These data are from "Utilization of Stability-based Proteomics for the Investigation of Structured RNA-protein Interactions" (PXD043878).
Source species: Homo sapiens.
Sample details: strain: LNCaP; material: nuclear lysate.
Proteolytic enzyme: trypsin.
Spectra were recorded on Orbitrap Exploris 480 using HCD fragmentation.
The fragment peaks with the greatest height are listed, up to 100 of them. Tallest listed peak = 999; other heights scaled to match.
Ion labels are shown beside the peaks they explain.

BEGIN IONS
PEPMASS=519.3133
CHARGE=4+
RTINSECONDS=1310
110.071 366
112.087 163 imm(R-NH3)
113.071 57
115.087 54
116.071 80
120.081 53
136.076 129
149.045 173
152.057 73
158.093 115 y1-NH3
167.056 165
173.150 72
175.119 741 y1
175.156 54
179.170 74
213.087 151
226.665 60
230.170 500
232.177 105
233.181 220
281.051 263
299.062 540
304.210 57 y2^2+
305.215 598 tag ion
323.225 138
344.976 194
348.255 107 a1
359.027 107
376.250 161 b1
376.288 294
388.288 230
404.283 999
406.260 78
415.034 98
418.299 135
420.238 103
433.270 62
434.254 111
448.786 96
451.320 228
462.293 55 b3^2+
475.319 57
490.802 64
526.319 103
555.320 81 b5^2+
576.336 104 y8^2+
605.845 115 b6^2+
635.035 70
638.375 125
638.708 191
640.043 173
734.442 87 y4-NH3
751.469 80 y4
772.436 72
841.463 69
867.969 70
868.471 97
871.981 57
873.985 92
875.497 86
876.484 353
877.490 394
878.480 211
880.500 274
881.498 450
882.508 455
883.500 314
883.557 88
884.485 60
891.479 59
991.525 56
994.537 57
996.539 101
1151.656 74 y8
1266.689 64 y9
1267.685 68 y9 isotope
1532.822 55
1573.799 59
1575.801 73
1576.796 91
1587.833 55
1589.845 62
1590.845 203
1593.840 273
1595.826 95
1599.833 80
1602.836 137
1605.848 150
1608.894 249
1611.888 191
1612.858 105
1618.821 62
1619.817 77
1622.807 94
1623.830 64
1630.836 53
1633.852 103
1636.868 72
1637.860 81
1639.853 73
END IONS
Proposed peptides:
  (tmtpro)-AK(tmtpro)DDATLSGK(tmtpro)R (90%)
Monoisotopic mass: 2073.2364 Da | Error: -5.9 ppm | Share of listed intensity explained: 17% | Backbone bonds with an ion: 8 of 10 | Taxon: Homo sapiens | Residues whose order the peaks leave open: D4-A5, S8-G9